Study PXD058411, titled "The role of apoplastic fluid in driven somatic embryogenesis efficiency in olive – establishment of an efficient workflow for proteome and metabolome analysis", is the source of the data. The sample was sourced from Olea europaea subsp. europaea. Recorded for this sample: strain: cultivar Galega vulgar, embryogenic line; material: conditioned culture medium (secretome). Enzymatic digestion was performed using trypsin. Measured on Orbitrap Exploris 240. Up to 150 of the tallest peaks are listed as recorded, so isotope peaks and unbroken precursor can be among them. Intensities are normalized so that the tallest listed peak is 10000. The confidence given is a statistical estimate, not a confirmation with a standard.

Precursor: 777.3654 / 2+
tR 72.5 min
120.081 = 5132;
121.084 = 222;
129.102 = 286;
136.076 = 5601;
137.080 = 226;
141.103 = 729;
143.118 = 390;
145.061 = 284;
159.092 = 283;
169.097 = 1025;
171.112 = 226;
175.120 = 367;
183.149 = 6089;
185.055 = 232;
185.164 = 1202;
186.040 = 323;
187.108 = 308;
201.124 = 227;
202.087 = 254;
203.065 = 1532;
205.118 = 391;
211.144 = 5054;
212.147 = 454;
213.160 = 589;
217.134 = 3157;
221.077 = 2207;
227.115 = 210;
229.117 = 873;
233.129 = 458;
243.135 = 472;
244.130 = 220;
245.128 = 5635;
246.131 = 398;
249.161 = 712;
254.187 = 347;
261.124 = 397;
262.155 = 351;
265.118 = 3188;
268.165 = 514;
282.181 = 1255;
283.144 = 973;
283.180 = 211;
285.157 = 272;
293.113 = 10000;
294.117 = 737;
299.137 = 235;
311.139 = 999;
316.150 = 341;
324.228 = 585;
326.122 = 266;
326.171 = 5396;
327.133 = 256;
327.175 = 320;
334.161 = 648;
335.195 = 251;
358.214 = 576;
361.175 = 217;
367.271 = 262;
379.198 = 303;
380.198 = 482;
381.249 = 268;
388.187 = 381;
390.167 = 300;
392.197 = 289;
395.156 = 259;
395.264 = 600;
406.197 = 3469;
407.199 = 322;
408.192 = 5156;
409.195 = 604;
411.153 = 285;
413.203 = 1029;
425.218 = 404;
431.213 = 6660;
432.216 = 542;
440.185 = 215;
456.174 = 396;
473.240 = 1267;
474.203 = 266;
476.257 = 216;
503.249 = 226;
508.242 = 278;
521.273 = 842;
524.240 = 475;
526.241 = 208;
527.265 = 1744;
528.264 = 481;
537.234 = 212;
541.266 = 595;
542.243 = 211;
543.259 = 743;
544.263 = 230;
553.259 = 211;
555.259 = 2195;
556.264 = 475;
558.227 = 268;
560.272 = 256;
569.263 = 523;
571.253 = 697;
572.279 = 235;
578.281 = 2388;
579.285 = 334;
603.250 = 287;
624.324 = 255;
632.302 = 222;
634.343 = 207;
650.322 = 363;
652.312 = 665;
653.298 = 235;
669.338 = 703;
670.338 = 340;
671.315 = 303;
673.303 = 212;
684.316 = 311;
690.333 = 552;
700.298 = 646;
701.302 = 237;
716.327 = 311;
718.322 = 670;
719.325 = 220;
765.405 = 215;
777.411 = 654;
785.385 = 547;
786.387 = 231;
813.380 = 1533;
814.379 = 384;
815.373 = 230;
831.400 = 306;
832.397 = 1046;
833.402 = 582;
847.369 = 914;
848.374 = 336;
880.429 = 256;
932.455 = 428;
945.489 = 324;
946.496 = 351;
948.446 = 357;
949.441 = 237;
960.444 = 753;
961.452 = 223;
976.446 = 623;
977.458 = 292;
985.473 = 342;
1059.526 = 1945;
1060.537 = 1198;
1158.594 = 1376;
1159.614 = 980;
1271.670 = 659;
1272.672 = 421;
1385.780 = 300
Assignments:
y2: 221.077
y3: 334.161
y4: 431.213
y5: 578.281
y8: 985.473
b2: 293.113
b3: 406.197
b4: 569.263
b6: 813.380
b7: 976.446
y2-H2O: 203.065
y3-H2O: 316.150
y4-H2O: 413.203
y5-H2O: 560.272
b3-H2O: 388.187
a2: 265.118
a4: 541.266
a6: 785.385
a7: 948.446
internal-PLD: 326.171
internal-FPL: 358.214
internal-YPF: 408.192
internal-FPLD: 473.240
internal-ELYP: 503.249
internal-LYPF: 521.273
internal-PFYF: 555.259
internal-YPFY: 571.253
internal-PFYFP: 652.312
immonium F: 120.081
immonium Y: 136.076
immonium F M+1: 121.084
immonium Y M+1: 137.080
b2 M+1: 294.117
internal-PLD M+1: 327.175
b3 M+1: 407.199
internal-YPF M+1: 409.195
y4 M+1: 432.216
internal-PFYF M+1: 556.264
y5 M+1: 579.285
a6 M+1: 786.387
b6 M+1: 814.379
b7 M+1: 977.458
Best candidate: YELYPFYFPLDS (0.99)
Matched intensity: 51% | Bond coverage: 8 of 11 | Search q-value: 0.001 | Measured neutral mass: 1552.716 Da | Specificity: one end was not made by the enzyme